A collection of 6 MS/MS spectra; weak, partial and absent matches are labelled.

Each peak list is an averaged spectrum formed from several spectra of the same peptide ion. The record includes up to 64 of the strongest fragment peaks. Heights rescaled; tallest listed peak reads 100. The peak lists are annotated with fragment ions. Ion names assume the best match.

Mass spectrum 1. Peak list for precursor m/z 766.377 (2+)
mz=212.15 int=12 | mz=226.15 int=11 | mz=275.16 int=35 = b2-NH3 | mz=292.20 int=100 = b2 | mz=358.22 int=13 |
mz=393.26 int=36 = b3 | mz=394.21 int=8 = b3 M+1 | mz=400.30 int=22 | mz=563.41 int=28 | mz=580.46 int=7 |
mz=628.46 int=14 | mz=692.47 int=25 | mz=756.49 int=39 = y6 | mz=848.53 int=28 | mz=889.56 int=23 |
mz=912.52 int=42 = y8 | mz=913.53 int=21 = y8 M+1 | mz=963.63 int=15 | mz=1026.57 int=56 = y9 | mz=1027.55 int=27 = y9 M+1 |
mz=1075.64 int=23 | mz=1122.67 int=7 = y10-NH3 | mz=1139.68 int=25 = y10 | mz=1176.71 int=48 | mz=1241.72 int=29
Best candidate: YQTLNGVEYM[+15.9949]LGK (very likely)

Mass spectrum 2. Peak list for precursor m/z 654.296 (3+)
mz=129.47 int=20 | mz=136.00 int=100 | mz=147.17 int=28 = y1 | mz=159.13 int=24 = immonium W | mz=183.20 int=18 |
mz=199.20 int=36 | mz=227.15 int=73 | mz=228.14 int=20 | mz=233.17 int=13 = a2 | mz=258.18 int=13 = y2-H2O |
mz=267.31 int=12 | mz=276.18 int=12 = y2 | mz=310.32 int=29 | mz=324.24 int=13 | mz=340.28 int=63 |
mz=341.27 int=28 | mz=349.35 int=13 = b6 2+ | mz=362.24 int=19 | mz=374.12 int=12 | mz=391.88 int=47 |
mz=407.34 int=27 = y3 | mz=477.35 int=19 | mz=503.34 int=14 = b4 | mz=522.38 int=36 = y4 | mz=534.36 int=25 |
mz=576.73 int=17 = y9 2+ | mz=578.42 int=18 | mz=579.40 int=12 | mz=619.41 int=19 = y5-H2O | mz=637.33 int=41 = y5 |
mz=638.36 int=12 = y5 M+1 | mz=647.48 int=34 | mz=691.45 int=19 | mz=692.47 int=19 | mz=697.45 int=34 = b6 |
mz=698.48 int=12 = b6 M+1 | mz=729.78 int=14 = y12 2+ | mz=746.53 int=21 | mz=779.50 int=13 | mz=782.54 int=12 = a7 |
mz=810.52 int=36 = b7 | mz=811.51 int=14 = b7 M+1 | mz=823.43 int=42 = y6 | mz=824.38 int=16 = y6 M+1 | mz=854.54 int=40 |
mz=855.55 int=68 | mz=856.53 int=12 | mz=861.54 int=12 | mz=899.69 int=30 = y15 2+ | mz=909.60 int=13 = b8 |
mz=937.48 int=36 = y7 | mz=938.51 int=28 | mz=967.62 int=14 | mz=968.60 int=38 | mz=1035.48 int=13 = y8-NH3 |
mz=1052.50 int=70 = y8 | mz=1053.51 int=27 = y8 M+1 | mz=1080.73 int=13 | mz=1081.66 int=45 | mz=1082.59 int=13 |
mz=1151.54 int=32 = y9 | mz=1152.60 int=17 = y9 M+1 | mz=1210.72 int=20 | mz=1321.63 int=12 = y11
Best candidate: YPIEHGIVN[+0.9840]NWDDMEK (toss-up) / YPIEHGIVNN[+0.9840]WDDMEK (toss-up)
Same sequence; the site is what is uncertain.

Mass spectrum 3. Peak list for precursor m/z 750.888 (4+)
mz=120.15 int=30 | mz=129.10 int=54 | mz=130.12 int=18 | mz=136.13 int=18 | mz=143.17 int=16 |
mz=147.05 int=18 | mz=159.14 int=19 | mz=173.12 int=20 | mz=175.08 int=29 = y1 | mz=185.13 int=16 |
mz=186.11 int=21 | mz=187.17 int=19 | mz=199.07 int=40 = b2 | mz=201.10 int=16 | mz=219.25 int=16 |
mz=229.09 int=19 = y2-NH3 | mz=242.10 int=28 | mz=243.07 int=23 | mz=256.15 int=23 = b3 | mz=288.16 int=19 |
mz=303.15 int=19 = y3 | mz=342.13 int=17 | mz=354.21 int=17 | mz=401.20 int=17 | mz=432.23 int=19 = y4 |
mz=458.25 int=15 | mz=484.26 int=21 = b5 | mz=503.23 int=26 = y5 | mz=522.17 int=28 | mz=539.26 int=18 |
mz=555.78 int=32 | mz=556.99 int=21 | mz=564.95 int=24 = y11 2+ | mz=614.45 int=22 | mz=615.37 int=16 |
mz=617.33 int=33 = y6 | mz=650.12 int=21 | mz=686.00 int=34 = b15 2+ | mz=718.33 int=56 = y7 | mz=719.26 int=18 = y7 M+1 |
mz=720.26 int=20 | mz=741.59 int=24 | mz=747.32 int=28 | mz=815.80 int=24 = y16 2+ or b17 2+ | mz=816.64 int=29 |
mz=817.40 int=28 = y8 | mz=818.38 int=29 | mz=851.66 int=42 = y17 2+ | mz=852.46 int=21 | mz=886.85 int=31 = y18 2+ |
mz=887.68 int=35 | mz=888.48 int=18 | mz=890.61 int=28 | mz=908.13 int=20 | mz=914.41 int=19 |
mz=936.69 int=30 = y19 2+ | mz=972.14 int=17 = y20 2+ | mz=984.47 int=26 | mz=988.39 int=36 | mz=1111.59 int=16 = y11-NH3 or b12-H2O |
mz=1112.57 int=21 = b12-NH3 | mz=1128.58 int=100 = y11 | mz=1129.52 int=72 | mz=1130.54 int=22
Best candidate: VVGIDLGTTN[+0.9840]SAVAAMEGGKPTIVTNAEGAR (near certain)

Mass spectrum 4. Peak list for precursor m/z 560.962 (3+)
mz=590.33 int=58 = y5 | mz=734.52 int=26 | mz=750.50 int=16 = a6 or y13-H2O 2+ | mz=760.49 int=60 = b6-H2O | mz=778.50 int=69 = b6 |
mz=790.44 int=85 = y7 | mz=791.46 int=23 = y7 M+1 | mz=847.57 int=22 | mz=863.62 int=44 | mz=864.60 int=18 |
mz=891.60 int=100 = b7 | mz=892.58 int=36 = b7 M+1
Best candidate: YRLPFTLLSDEGNR (toss-up)

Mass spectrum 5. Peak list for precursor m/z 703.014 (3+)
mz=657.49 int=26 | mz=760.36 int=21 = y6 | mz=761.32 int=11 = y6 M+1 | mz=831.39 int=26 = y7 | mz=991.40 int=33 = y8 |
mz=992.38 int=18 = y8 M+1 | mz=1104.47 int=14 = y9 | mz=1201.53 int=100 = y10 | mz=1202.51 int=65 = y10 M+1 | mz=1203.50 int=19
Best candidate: YLIATSEQPLC[+57.0215]AYHLGDR (very likely)

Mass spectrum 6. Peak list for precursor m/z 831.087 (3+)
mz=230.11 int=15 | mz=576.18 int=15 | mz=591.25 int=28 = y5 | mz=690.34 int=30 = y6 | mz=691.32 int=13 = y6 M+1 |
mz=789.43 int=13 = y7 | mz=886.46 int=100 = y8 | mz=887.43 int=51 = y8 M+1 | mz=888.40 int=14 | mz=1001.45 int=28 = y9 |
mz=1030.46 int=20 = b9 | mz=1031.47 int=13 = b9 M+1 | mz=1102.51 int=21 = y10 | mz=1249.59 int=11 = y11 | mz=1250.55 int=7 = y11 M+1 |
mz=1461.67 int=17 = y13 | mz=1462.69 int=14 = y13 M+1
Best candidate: VYTKPQGQQPDFTDPVVLSTDR (very likely)

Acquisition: In terms of species, the sample is from Zea mays. MS2 fragmentation method: HCD. The fragment scans are low resolution (about ±0.5 m/z).